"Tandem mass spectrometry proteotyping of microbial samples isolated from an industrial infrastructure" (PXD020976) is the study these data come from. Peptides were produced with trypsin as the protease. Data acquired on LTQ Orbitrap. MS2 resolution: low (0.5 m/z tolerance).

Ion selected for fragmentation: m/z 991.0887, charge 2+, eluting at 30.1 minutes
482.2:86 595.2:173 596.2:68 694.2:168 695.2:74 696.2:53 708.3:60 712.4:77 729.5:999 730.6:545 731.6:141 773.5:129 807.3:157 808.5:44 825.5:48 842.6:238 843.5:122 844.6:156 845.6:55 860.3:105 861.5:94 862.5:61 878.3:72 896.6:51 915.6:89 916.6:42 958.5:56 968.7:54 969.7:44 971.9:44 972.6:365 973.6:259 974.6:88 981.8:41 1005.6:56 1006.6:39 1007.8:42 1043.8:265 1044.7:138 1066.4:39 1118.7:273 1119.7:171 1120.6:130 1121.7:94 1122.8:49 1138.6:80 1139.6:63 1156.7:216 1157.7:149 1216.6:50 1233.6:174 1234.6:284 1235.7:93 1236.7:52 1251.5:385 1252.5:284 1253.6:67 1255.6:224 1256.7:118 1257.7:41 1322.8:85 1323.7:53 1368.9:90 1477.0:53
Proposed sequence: ISLADLIVLAGAAGVEAAAKK - 0.90
Modified residues: none
Elemental formula: C89H157N23O27
Calculated monoisotopic mass: 1980.1619 Da
Intensity explained: 23%
Backbone bonds with an ion: 7 of 20
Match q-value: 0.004
Protein match: Catalase-peroxidase (katG, A0AA86M8G9)
Position in protein: 527-547
Neutral mass: 1980.163 Da
Ions assigned:
482.2 86 b5-H2O
595.2 173 ?
596.2 68 ?
694.2 168 ?
695.2 74 ?
696.2 53 ?
708.3 60 ?
712.4 77 ?
729.5 999 ?
730.6 545 ?
731.6 141 ?
773.5 129 y8
807.3 157 ?
808.5 44 ?
825.5 48 ?
842.6 238 ?
843.5 122 ?
844.6 156 y9
845.6 55 y9+i
860.3 105 ?
861.5 94 ?
862.5 61 ?
878.3 72 ?
896.6 51 ?
915.6 89 y10
916.6 42 y10+i
958.5 56 ?
968.7 54 ?
969.7 44 ?
971.9 44 ?
972.6 365 y11
973.6 259 y11+i
974.6 88 ?
981.8 41 ?
1005.6 56 ?
1006.6 39 ?
1007.8 42 ?
1043.8 265 y12
1044.7 138 y12+i
1066.4 39 ?
1118.7 273 ?
1119.7 171 ?
1120.6 130 ?
1121.7 94 ?
1122.8 49 ?
1138.6 80 ?
1139.6 63 ?
1156.7 216 y13
1157.7 149 y13+i
1216.6 50 ?
1233.6 174 ?
1234.6 284 ?
1235.7 93 ?
1236.7 52 ?
1251.5 385 ?
1252.5 284 ?
1253.6 67 ?
1255.6 224 ?
1256.7 118 ?
1257.7 41 ?
1322.8 85 ?
1323.7 53 ?
1368.9 90 y15
1477.0 53 ?